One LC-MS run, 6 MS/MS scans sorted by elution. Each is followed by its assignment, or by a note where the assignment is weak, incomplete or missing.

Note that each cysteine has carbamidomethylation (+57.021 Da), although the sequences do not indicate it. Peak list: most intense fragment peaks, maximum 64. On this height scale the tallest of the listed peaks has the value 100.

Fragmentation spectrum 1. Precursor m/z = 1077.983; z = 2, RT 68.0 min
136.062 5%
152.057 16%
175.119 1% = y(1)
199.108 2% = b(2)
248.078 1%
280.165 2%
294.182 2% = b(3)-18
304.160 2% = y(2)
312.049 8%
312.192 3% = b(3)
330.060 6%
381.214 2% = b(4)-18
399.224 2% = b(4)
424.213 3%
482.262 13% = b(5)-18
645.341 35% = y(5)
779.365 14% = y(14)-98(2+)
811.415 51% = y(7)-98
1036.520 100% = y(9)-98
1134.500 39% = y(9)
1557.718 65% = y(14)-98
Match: TPISTPVS[Phospho]GTPQPS[Phospho]PMIER
Match confidence: leaning
Alternatives: TPISTPVSGT[Phospho]PQPS[Phospho]PMIER (doubtful)
Same sequence; the site is what is uncertain.

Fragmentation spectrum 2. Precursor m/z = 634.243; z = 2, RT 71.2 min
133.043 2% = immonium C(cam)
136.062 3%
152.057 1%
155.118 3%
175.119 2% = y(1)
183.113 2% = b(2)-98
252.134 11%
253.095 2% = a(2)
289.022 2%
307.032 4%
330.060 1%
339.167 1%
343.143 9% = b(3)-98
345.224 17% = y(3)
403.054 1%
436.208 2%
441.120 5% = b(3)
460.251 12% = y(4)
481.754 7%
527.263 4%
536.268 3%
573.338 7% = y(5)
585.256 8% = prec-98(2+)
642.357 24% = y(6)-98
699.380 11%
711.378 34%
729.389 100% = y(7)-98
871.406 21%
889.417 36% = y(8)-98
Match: S[Phospho]LCSS[Phospho]LDGLR
Match confidence: fairly confident

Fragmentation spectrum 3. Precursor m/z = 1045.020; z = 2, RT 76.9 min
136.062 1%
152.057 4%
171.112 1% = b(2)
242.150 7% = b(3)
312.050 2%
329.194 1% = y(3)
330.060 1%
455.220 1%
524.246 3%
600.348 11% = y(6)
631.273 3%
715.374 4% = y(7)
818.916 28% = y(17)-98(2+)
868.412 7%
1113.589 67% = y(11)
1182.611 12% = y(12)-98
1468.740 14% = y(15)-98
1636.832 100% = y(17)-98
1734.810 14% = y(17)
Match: GLALPASAQS[Phospho]PSTLDSALGPR
Match confidence: fairly confident

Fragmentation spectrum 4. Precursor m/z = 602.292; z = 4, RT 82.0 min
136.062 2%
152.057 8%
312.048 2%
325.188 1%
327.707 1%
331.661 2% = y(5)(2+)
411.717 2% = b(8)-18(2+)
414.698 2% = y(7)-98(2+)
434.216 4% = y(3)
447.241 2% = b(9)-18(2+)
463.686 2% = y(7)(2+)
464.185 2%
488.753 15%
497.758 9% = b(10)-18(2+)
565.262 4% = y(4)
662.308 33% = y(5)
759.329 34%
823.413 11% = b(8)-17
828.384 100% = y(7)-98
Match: QGAIYHGLATLLNQPS[Phospho]PMMQR
Match confidence: tentative

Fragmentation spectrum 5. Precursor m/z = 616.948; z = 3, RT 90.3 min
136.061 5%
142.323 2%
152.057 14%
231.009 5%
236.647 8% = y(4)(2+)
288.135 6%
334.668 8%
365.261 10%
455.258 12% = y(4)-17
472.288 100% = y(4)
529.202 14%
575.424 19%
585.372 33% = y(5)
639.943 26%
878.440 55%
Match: [Gln->pyro-Glu]-QPAS[Phospho]LHGS[Phospho]TELLPLSR
Match confidence: doubtful
Alternatives: [Gln->pyro-Glu]-QPAS[Phospho]LHGST[Phospho]ELLPLSR (doubtful); [Gln->pyro-Glu]-QPASLHGS[Phospho]T[Phospho]ELLPLSR (doubtful)
Same sequence; the site is what is uncertain.

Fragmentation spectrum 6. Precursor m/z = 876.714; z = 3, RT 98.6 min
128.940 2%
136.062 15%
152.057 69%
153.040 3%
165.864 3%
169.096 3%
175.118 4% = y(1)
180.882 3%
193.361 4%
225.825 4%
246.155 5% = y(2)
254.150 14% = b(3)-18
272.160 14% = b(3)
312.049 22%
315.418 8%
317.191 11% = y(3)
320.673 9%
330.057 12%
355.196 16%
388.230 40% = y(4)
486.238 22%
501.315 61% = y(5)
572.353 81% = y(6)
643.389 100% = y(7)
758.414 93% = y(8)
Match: LSAITMALQYGS[Phospho]ES[Phospho]EEDAALAAAR
Match confidence: doubtful
Alternatives: LSAIT[Phospho]MALQYGSES[Phospho]EEDAALAAAR (doubtful); LSAITMALQY[Phospho]GSES[Phospho]EEDAALAAAR (doubtful); LSAIT[Phospho]MALQYGS[Phospho]ESEEDAALAAAR (doubtful)
Same sequence; the site is what is uncertain.

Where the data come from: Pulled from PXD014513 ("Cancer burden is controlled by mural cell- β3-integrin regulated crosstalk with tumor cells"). The sample derives from Mus musculus. The study asks how beta3-integrin on mural cells (pericytes) controls paracrine crosstalk with tumor cells. Phosphoproteomes were compared between wild-type and beta3-integrin-null pericytes, and between B16F0 melanoma cells treated for 24 hours with conditioned medium from wild-type or beta3-integrin-null pericytes. Conditions of this sample: extract: TiO2 phosphopeptide enrichment. The digest was prepared with trypsin. The measurements were made on Q Exactive Plus.